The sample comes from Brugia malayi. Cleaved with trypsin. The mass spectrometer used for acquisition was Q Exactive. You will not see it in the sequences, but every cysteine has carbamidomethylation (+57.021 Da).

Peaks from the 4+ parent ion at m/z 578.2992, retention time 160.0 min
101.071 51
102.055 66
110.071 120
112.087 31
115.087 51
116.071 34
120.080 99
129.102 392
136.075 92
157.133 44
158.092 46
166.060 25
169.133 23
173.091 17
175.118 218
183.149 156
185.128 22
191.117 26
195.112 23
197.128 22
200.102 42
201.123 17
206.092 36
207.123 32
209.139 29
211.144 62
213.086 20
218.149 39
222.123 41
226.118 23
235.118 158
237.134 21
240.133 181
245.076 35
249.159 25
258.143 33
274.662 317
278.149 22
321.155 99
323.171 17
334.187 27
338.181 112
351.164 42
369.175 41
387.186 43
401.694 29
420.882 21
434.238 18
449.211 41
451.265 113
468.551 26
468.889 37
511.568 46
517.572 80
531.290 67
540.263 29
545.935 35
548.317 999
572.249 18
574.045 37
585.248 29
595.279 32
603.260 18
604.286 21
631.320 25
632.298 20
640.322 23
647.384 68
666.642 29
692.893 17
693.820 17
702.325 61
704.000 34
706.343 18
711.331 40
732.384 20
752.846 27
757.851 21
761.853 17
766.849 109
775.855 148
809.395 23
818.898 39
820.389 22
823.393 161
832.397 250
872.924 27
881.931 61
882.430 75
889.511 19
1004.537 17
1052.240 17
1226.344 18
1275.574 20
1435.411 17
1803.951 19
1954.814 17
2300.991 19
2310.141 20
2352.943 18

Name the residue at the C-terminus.
It is arginine (R).

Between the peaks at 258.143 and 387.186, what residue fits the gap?
For a gap of 129.043, the match is glutamate (E), with residue mass 129.043.

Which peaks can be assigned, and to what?
* 175.118 = y_1
* 338.181 = y_2
* 451.265 = y_3
* 548.317 = y_4
* 274.662 = y_4++
* 647.384 = y_5
* 889.511 = y_7
* 1004.537 = y_8
* 258.143 = b_2
* 387.186 = b_3
* 603.260 = b_5
* 604.286 = b_10++
* 711.331 = b_12++
* 775.855 = b_13++
* 517.572 = b_13+++
* 832.397 = b_14++
* 881.931 = b_15++
* 158.092 = y_1-NH3
* 321.155 = y_2-NH3
* 434.238 = y_3-NH3
* 531.290 = y_4-NH3
* 240.133 = b_2-H2O
* 369.175 = b_3-H2O
* 585.248 = b_5-H2O
* 595.279 = b_10-H2O++
* 702.325 = b_12-H2O++
* 766.849 = b_13-H2O++
* 823.393 = b_14-H2O++
* 872.924 = b_15-H2O++
* 102.055 = a_1
* 574.045 = p-NH3++++
* 169.133 = VP-CO internal
* 183.149 = PI-CO internal
* 197.128 = VP internal
* 207.123 = PH-CO internal
* 209.139 = HV-CO internal
* 211.144 = PI internal
* 235.118 = PH internal
* 237.134 = HV internal
* 245.076 = DE internal
* 334.187 = PHV internal
* 449.211 = PHVD internal
* 101.071 = Imm-Q
* 110.071 = Imm-H
* 112.087 = Imm-R-NH3
* 136.075 = Imm-Y
* 882.430 = b_15++ 13C

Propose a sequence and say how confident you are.
EKETDQNKPHVDEIVPIYR
Assignment confidence: 99%
Runners-up: n/a